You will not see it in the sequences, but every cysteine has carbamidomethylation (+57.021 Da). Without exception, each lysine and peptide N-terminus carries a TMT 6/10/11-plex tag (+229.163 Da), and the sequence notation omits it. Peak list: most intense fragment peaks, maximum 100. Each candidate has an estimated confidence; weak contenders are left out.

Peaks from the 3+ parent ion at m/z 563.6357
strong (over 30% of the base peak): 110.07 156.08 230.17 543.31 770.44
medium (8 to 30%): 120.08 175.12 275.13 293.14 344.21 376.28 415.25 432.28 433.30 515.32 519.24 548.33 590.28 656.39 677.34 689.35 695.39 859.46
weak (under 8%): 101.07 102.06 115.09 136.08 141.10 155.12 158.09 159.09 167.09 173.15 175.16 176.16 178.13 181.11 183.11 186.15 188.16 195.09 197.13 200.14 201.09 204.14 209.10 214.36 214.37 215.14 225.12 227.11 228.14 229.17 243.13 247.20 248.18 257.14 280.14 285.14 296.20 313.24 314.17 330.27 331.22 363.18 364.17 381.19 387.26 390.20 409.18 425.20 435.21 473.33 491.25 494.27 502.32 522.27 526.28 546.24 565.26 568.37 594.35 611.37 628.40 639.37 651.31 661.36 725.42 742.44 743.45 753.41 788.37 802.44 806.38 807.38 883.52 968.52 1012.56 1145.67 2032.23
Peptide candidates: {"NAQLNIELEAAHH": "99%"}
Modified residues: only the fixed ones
Monoisotopic mass: 1687.8845 Da
Mass error: +0.5 ppm
Matched intensity: 61%
Source protein: Nicotinamide phosphoribosyltransferase (NAMPT, P43490)
Position in protein: 479-491
Precursor neutral mass: 1687.885 Da
Order not shown by the fragments: L8-E9
Ions assigned: imm(Q) (101.07) | imm(E) (102.06) | imm(H) (110.07) | y1 (156.08) | internal AH-CO (181.11) | internal LN-CO (200.14) | internal EA (201.09) | internal AH (209.10) | internal IE-CO (215.14) | internal IE-H2O (225.12) | internal LN (228.14) | intact tag (230.17) | internal IE (243.13) | y2-H2O (275.13) | internal AAH (280.14) | y2 (293.14) | internal LEA (314.17) | b1 (344.21) | y3 (364.17) | a2 (387.26) | internal EAAH (409.18) | b2 (415.25) | y4 (435.21) | a3 (515.32) | b3-NH3 (526.28) | b3 (543.31) | y5-H2O (546.24) | a4 (628.40) | b4-NH3 (639.37) | b4 (656.39) | y6 (677.34) | a5 (742.44) | b5-NH3 (753.41) | b5 (770.44) | y7-H2O (788.37) | y7 (806.38) | b6 (883.52) | b7 (1012.56)

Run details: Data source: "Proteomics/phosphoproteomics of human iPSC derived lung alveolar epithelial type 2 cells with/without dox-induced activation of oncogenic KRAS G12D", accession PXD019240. Organism: Homo sapiens. Conditions of this sample: strain: iPSC line with NKX2-1 GFP and SFTPC tdTomato reporters; material: iPSC-derived alveolar epithelial type 2 cells; genotype: doxycycline-inducible KRAS G12D in AAVS1; extract: whole proteome; tmt mix: doxycycline vs vehicle. The protease used was trypsin. Which instrument? Q Exactive HF-X. Peaks come from MaxQuant's processed lists, in which most multiply charged fragments are given as 1+.